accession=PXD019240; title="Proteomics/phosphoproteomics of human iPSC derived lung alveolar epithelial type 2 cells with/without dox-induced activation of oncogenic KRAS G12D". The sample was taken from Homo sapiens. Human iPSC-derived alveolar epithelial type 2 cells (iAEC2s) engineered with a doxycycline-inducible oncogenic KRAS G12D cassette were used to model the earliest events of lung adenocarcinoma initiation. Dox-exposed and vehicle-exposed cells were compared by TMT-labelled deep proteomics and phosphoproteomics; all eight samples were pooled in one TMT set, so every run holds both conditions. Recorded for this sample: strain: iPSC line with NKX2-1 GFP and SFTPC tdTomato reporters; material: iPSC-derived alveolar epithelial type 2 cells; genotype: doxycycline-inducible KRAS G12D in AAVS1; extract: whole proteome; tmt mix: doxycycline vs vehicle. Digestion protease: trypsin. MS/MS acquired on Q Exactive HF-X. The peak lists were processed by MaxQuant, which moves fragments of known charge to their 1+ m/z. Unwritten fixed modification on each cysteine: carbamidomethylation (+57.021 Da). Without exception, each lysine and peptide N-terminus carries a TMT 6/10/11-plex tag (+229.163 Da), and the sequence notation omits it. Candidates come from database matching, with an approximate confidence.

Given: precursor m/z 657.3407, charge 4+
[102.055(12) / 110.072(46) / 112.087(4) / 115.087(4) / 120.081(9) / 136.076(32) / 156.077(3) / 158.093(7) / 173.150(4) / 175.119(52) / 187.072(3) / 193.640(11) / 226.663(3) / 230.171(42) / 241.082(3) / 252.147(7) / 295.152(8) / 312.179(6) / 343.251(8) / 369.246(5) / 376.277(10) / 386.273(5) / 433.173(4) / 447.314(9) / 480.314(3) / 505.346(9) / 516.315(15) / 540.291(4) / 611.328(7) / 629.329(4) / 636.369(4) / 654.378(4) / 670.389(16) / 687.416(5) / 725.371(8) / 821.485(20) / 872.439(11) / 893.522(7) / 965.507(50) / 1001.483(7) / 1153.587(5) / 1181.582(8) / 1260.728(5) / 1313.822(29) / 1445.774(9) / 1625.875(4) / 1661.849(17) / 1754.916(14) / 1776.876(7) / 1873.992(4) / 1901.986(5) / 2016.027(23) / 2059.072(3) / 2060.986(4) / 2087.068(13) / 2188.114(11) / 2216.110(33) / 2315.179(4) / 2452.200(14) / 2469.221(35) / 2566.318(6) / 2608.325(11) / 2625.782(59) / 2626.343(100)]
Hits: {"RFPGYDSESKEFNAEVHR": 0.99}
Chemical formula: C111[13C]8H178N30[15N]2O35
Theoretical neutral mass: 2625.3341 Da
Mass error: -0.2 ppm
Bonds covered: 13 of 17
Taxon: Homo sapiens
Observed mass: 2625.334 Da
Residues whose order the peaks leave open: F2-G4, S7-E8, S9-K10
Ion assignments: 175.12 -> y1, 312.18 -> y2, 540.29 -> y4, 611.33 -> y5, 725.37 -> y6, 872.44 -> y7, 1001.48 -> y8, 1445.77 -> y10, 1661.85 -> y12, 1776.88 -> y13, 386.27 -> b1, 193.64 -> b1 2+, 687.42 -> b4, 965.51 -> b6, 1181.58 -> b8, 1625.88 -> b10, 1754.92 -> b11, 1901.99 -> b12, 2016.03 -> b13, 2087.07 -> b14, 2216.11 -> b15, 2315.18 -> b16, 158.09 -> y1-NH3, 295.15 -> y2-NH3, 516.32 -> b2-NH3, 670.39 -> b4-NH3, 505.35 -> a2, 1153.59 -> a8, 1873.99 -> a12, 2059.07 -> a14, 2188.11 -> a15, 2626.34 -> p, 433.17 -> int. PGYD, 102.06 -> imm. E, 110.07 -> imm. H, 112.09 -> imm. R-NH3, 120.08 -> imm. F, 136.08 -> imm. Y, 230.17 -> whole tag